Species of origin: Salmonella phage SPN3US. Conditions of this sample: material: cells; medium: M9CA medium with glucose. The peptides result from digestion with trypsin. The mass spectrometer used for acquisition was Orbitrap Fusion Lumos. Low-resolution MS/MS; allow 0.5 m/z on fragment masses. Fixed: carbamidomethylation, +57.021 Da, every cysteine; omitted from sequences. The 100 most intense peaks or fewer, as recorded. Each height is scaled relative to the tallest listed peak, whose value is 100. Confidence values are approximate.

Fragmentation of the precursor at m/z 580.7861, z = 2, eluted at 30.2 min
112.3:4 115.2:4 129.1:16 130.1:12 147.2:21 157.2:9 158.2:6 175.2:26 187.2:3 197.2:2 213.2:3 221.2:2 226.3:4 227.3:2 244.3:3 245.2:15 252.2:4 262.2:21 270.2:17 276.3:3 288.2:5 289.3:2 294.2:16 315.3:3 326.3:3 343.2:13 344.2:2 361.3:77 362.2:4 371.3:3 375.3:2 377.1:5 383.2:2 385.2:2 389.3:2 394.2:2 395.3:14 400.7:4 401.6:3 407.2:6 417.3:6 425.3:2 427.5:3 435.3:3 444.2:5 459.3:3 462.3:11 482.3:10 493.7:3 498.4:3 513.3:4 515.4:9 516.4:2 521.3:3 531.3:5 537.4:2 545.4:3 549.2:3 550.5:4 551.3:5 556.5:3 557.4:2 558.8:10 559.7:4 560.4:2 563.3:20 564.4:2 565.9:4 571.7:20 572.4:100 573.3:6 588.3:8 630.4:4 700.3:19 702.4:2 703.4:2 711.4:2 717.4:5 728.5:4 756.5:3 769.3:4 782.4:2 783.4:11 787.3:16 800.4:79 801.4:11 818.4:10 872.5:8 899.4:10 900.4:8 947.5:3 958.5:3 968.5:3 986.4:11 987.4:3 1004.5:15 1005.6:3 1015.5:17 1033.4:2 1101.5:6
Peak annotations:
175.2,y1
262.2,y2
361.3,y3
630.4,y6
717.4,y7
818.4,y8
947.5,y9
1004.5,y10
343.2,b3
444.2,b4
531.3,b5
588.3,b6
800.4,b8
899.4,b9
986.4,b10
157.2,y1-H2O
245.2,y2-NH3
459.3,y4-NH3
700.3,y7-NH3
197.2,b2-NH3
513.3,b5-H2O
782.4,b8-H2O
783.4,b8-NH3
968.5,b10-H2O
129.1,a1
315.3,a3
958.5,a10
571.7,precursor-H2O^2
362.2,y3+i
1005.6,y10+i
Call: RGETSGPDVSR - secure, 99%
Mods: none; Precursor mass error: -0.4 ppm; Intensity explained: 46%; Backbone bonds with an ion: 9 of 10; Neutral mass: 1159.558 Da; Residues whose order the peaks leave open: P7-D8